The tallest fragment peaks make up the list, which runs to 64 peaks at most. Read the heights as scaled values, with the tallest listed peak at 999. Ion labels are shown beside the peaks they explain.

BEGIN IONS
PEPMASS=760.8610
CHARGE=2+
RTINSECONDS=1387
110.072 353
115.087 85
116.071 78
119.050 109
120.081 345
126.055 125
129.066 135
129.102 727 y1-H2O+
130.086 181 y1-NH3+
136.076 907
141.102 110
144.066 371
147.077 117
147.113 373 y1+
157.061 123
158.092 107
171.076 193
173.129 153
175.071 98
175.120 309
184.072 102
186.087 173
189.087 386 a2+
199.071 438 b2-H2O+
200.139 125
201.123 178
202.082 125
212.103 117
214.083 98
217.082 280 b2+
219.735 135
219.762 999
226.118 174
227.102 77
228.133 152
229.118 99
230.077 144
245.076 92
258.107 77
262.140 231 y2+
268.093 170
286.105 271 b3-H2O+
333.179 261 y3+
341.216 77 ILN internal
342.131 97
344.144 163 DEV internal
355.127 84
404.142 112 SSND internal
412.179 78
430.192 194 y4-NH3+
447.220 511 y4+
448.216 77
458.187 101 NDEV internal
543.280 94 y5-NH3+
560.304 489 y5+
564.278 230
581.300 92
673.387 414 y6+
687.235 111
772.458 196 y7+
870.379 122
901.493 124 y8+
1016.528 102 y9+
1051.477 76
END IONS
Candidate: DTSSNDEVILNADK
How sure: 99%
Alternative assignments: n/a
PTMs: none; Calculated monoisotopic mass: 1519.7002 Da; Backbone bonds with an ion: 10 of 13; Protein match: ATP-dependent RNA helicase, putative (PF3D7_0602100, C6KSM1)

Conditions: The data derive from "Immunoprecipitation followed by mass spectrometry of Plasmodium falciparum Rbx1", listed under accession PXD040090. Sample species: Plasmodium falciparum 3D7. Conditions of this sample: genotype: episomal PfRbx1-myc expression; treatment: Myc-Trap immunoprecipitation; extract: anti-Myc immunoprecipitate eluate. Proteolysis: trypsin. Measured on Q Exactive HF (HCD).